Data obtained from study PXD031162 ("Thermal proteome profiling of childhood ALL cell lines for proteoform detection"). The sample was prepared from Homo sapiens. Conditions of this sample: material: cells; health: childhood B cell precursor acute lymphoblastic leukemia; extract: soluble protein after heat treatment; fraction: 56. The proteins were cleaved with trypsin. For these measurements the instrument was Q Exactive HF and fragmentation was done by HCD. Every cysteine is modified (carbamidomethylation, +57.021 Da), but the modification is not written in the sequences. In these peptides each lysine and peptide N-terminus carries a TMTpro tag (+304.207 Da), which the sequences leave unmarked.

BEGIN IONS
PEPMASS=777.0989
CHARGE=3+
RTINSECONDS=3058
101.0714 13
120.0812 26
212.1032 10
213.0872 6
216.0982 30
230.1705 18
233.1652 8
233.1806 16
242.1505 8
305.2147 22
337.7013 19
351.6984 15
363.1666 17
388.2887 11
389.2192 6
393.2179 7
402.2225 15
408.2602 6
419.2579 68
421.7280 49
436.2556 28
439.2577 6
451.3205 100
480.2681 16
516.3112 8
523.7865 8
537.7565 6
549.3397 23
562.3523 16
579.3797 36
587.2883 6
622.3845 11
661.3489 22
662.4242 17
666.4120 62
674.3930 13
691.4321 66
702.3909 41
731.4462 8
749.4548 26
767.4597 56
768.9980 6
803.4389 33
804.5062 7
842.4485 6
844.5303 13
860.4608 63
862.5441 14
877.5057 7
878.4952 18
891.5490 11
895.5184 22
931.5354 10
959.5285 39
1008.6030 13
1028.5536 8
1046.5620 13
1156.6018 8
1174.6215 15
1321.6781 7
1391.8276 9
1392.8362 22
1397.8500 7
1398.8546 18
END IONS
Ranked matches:
  NPWTGVSQFLQTSQK (99%)
Monoisotopic mass: 2328.2723 Da | Precursor mass error: +1.1 ppm | Share of listed intensity explained: 62% | Backbone bonds with an ion: 14 of 14 | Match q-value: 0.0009 | Species: Homo sapiens | Precursor neutral mass: 2328.275 Da
Peak identities:
451.3205 y1
419.2579 b1
860.4608 b5
666.4120 y3
767.4597 y4
702.3909 b3
959.5285 b6
579.3797 y2
803.4389 b4
216.0982 SQ internal
749.4548 y4-H2O
120.0812 Imm-F
305.2147 cleaved tag
895.5184 y5
878.4952 y5-NH3
363.1666 SQF internal
562.3523 y2-NH3
1174.6215 b8
674.3930 a3
1046.5620 b7
101.0714 Imm-Q
1008.6030 y6
931.5354 a6
242.1505 LQ internal
1156.6018 b8-H2O
516.3112 b2
1028.5536 b7-H2O
1321.6781 b9
877.5057 y5-H2O
842.4485 b5-H2O
389.2192 QFL internal
439.2577 y5-H2O^2